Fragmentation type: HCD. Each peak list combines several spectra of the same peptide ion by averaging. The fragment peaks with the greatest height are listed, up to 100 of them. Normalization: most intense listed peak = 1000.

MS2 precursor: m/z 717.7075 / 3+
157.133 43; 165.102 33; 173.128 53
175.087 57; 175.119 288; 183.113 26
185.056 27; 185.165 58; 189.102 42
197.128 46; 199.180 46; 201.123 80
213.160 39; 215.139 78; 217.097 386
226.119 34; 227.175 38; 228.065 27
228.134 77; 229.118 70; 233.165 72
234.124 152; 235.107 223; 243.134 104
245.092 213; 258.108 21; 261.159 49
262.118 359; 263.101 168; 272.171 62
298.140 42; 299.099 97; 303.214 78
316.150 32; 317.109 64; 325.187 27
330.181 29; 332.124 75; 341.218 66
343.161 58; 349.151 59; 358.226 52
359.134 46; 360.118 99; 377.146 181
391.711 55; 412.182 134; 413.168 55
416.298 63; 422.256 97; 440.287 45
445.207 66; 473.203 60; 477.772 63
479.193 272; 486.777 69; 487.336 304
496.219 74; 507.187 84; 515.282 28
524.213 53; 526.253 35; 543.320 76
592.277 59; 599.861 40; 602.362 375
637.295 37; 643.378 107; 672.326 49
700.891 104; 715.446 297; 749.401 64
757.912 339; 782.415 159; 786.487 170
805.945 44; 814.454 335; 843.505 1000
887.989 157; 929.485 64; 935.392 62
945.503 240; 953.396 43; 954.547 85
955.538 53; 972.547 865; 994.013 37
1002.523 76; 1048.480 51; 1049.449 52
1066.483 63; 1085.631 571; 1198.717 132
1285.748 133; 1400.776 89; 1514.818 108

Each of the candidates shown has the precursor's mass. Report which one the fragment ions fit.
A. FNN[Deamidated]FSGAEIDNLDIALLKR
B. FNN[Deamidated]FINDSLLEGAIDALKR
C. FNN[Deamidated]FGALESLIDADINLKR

B, sequence FNN[Deamidated]FINDSLLEGAIDALKR. Number of matched b and y ions: 10 for A, 32 for B and 10 for C.

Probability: 95%
Peaks accounted for: internal-SL-CO at 173.128; y1 at 175.119; internal-SL-H2O at 183.113; internal-LL-CO at 199.180; internal-SL at 201.123; internal-LE-CO at 215.139; internal-LL at 227.175; internal-IN at 228.134; internal-ID at 229.118; internal-FI-CO at 233.165; a2 at 234.124; internal-N[Deamidated]F-CO at 235.107; internal-LE at 243.134; b2-NH3 at 245.092; internal-EGA at 258.108; internal-FI at 261.159; b2 at 262.118; internal-N[Deamidated]F at 263.101; internal-DSL-H2O at 298.140; internal-NDS-H2O at 299.099; y2 at 303.214; internal-DSL at 316.150; internal-NDS at 317.109; internal-IND at 343.161; a3 at 349.151; y6++ at 358.226; b3-H2O at 359.134; b3-NH3 at 360.118; b3 at 377.146; y3 at 416.298; y8++ at 422.256; y9-H2O++ at 477.772; y9++ at 486.777; y4 at 487.336; a4 at 496.219; b4-NH3 at 507.187; b4 at 524.213; y10++ at 543.320; y11++ at 599.861; y5 at 602.362; b5 at 637.295; y12++ at 643.378; y13++ at 700.891; y6 at 715.446; y14-NH3++ at 749.401; y14++ at 757.912; y7 at 786.487; y15-NH3++ at 805.945; y15++ at 814.454; y8 at 843.505; y16++ at 887.989; b8-H2O at 935.392; y17++ at 945.503; b8 at 953.396; y9 at 972.547; y18-NH3++ at 994.013; y18++ at 1002.523; b9-H2O at 1048.480; b9-NH3 at 1049.449; b9 at 1066.483; y10 at 1085.631; y11 at 1198.717; y12 at 1285.748; y13 at 1400.776; y14 at 1514.818